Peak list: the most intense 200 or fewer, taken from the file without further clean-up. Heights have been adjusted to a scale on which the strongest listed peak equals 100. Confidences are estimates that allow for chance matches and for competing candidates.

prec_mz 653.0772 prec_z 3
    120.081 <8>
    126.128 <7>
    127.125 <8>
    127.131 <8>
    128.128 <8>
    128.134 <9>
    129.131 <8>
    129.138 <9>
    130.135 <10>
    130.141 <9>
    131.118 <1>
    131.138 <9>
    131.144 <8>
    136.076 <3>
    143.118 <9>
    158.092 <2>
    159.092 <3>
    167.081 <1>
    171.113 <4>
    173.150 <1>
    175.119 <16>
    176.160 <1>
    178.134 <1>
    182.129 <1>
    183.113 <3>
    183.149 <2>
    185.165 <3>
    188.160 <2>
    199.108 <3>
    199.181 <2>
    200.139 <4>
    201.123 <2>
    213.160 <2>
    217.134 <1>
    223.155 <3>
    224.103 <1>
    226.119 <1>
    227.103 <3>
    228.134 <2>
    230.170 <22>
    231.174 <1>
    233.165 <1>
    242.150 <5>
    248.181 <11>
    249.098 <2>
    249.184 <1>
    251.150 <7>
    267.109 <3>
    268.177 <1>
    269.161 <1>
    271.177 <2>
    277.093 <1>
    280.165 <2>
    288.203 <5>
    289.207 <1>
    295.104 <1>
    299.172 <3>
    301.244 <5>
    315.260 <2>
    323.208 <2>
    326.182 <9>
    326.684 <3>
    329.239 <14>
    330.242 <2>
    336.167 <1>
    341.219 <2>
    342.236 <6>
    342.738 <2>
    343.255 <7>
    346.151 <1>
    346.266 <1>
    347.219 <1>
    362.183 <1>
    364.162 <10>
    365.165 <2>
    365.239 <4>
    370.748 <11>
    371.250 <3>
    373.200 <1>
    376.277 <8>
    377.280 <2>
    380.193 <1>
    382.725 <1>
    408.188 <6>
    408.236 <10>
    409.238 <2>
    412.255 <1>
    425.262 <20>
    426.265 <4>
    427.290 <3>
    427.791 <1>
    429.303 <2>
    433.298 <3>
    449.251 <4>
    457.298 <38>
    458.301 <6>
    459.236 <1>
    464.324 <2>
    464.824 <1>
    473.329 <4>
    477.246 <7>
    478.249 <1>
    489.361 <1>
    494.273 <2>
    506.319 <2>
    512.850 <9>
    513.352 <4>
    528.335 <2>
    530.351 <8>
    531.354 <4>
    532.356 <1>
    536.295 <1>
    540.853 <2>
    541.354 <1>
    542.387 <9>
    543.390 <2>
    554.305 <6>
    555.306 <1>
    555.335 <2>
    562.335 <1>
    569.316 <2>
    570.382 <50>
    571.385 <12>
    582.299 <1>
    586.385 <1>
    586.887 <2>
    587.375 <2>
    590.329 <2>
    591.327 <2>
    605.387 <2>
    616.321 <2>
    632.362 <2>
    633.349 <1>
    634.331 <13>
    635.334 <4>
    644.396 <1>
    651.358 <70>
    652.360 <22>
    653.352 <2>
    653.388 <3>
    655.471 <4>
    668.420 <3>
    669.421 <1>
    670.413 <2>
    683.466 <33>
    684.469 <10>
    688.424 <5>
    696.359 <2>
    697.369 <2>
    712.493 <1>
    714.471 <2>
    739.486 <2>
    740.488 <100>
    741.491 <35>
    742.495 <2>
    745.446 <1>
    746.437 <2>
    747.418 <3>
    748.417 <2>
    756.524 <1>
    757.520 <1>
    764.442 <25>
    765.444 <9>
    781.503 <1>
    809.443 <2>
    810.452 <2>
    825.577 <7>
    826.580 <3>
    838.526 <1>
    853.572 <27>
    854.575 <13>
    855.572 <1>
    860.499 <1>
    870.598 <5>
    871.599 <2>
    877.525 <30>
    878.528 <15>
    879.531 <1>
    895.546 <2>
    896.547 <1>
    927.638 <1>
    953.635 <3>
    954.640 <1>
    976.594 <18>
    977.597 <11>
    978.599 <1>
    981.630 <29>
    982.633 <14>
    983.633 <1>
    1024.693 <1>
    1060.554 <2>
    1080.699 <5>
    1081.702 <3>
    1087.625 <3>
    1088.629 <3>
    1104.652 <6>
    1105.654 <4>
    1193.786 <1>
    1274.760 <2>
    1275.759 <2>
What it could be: {"[TMT6plex]-VQLLGLQVLLPEHLR": "secure"}
Modifications: a TMT 6/10/11-plex tag on the N-terminus | Chemical formula: C88[13C]4H158N23[15N]O22 | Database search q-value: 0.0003 | From protein: BMP/retinoic acid-inducible neural-specific protein 2 (Brinp2, Q8K1M8) | Position in protein: 255-269 | Measured neutral mass: 1956.210 Da | Order taken from the database: none
Marked peaks:
b5: 740.488
y5: 651.358
b3: 570.382
b2: 457.298
b5 iso1: 741.491
b4: 683.466
y7: 877.525
b7: 981.630
b6: 853.572
y6: 764.442
intact tag: 230.170
y5 iso1: 652.360
y3: 425.262
y8: 976.594
y1: 175.119
y7 iso1: 878.528
b1: 329.239
b7 iso1: 982.633
y5-NH3: 634.331
b6 iso1: 854.575
b3 iso1: 571.385
y8 iso1: 977.597
b4 iso1: 684.469
y3-NH3: 408.236
reporter: 130.135
int PEH: 364.162
reporter: 128.134
reporter: 130.141
y6 iso1: 765.444
y5^2+: 326.182
reporter: 129.138
reporter: 131.138
int LG-CO: 143.118
a3: 542.387
reporter: 131.144
reporter: 128.128
reporter: 129.131
reporter: 127.131
reporter: 127.125
reporter: 126.128
int HL: 251.150
int LPEH: 477.246
a6: 825.577
y9: 1104.652
b2 iso1: 458.301
y4: 554.305
b8: 1080.699
int QL: 242.150
y2: 288.203
a1: 301.244
y5-NH3 iso1: 635.334
y9 iso1: 1105.654
y3 iso1: 426.265
int QV-CO: 200.139
int LG: 171.113
a4: 655.471
b8 iso1: 1081.702
y9-NH3: 1087.625
y5^2+ iso1: 326.684
a6 iso1: 826.580
int GLQ: 299.172
a7: 953.635
int VL-CO: 185.165
int HL-CO: 223.155
int EH: 267.109
y6-NH3: 747.418
int PE-CO: 199.108
y9-NH3 iso1: 1088.629
int PE: 227.103
int EH-H2O: 249.098
b5 iso2: 742.495
int LQV: 341.219
y1-NH3: 158.092
int VL: 213.160
int PEH iso1: 365.165
int QV: 228.134
y2-NH3: 271.177
b1 iso1: 330.242
y11 iso1: 1275.759
y3-NH3 iso1: 409.238
y6-NH3 iso1: 748.417
a3 iso1: 543.390
a2: 429.303
y11: 1274.760
y6-H2O: 746.437
y7-NH3: 860.499
intact tag iso1: 231.174
y6^2+: 382.725
int EHL: 380.193
int EHL-H2O: 362.183
int PEH-H2O: 346.151
int QLLG: 412.255
b6 iso2: 855.572
b7 iso2: 983.633
y5-H2O: 633.349
y2 iso1: 289.207
a5: 712.493
y7 iso2: 879.531
int LPEH iso1: 478.249
y4 iso1: 555.306
b9: 1193.786
y4-H2O: 536.295
y8 iso2: 978.599
a7 iso1: 954.640

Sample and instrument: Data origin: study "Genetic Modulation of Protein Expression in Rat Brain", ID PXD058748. Sample: Rattus norvegicus. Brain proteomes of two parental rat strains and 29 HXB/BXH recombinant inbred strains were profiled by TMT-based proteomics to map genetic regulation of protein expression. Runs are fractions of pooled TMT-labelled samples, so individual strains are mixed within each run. Recorded for this sample: material: whole brain. Digestion protease: trypsin. Fragment spectra were generated by HCD and measured on Orbitrap Fusion.